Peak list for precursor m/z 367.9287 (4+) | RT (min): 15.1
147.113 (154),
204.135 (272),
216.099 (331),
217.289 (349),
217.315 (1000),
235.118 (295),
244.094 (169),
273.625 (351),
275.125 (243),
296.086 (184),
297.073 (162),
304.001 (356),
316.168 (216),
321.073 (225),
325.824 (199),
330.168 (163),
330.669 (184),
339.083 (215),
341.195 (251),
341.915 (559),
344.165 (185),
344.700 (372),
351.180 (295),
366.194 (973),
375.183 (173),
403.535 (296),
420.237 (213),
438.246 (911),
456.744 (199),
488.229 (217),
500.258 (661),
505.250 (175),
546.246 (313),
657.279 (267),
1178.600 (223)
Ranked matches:
- NEEPSSHHIPHGK [99%]
Modifications: none; Molecular formula: C62H93N21O21; Bond coverage: 9 of 12; Source protein: Protein GOLM2 (GOLM2, A2VE10); Observed mass: 1467.686 Da
Assigned peaks: 147.113 is y1 | 204.135 is y2 | 216.099 is a2 | 244.094 is b2 | 341.195 is y3 | 344.700 is y6²⁺ | 366.194 is y10³⁺ | 420.237 is y4-H2O | 438.246 is y4 | 456.744 is y8²⁺ | 500.258 is y9²⁺ | 546.246 is int(PSSHH)

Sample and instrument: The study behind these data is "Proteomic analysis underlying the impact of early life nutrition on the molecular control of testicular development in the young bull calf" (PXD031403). Taxonomy: Bos taurus. The sample: material: testes parenchyma. enzyme=trypsin. Instrument used: Q Exactive. Fragmentation used: HCD.